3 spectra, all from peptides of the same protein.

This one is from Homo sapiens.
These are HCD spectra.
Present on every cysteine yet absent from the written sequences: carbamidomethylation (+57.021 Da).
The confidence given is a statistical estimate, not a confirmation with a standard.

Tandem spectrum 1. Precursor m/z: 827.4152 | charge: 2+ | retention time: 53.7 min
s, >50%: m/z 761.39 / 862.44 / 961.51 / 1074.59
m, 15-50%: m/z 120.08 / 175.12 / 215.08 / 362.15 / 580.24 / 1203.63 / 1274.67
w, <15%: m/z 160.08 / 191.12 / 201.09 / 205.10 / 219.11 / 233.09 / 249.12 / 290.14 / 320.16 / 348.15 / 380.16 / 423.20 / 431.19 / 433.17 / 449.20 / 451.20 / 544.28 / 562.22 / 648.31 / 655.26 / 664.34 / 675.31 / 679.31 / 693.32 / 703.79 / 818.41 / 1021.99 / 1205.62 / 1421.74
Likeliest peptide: MTFAEIVTPFNIDR
Assignment confidence: near certain
Annotated peaks: 120.08 imm F, 175.12 y1, 191.12 internal FA-CO, 201.09 internal AE, 205.10 a2, 215.08 b2-H2O, 219.11 internal FA, 233.09 b2, 249.12 internal TF, 290.14 y2, 320.16 internal TFA, 348.15 internal FAE, 362.15 b3-H2O, 380.16 b3, 423.20 a4, 449.20 internal TFAE, 451.20 b4, 580.24 b5, 664.34 y5, 675.31 b6-H2O, 693.32 b6, 761.39 y6, 818.41 precursor-H2O++, 862.44 y7, 961.51 y8, 1074.59 y9, 1203.63 y10, 1274.67 y11, 1421.74 y12

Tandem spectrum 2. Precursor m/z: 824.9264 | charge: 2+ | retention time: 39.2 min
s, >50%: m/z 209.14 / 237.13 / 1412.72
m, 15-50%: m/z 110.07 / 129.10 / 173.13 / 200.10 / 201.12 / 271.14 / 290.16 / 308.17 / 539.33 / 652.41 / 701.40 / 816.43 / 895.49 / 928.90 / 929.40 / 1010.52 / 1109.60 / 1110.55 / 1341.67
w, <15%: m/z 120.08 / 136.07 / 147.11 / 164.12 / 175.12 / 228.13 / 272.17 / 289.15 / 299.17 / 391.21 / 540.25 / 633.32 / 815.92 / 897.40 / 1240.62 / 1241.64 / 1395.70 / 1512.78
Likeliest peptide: HVATMVDNELPGLPR
Assignment confidence: near certain
Annotated peaks: 110.07 imm H, 175.12 y1, 209.14 a2, 237.13 b2, 272.17 y2, 290.16 b3-H2O, 308.17 b3, 391.21 b4-H2O, 539.33 y5, 540.25 b5, 652.41 y6, 815.92 precursor-H2O++, 816.43 precursor-NH3++, 895.49 y8, 1010.52 y9, 1109.60 y10, 1240.62 y11, 1341.67 y12, 1395.70 y13-NH3, 1412.72 y13

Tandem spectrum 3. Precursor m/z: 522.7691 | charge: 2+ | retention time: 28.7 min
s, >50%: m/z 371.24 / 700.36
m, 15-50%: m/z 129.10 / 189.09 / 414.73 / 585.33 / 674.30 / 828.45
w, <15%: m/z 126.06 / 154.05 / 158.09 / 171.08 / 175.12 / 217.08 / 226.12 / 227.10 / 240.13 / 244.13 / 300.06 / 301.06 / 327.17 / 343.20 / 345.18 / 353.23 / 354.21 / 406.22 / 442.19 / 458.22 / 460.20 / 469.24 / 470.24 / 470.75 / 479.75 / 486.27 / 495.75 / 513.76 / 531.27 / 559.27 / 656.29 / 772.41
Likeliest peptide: SEKDVDPVR
Assignment confidence: near certain
Annotated peaks: 158.09 y1-NH3, 175.12 y1, 189.09 a2, 217.08 b2, 244.13 internal KD, 327.17 b3-H2O, 343.20 internal KDV, 345.18 b3, 353.23 y3-H2O, 354.21 y3-NH3, 371.24 y3, 406.22 y7-NH3++, 414.73 y7++, 442.19 b4-H2O, 458.22 internal KDVD, 460.20 b4, 469.24 y4-NH3, 470.24 y8-H2O++, 470.75 y8-H2O++ iso1, 486.27 y4, 513.76 precursor-H2O++, 531.27 a5, 559.27 b5, 585.33 y5, 656.29 b6-H2O, 674.30 b6, 700.36 y6, 828.45 y7

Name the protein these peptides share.
DNA-directed RNA polymerase II subunit RPB1 (POLR2A, P24928).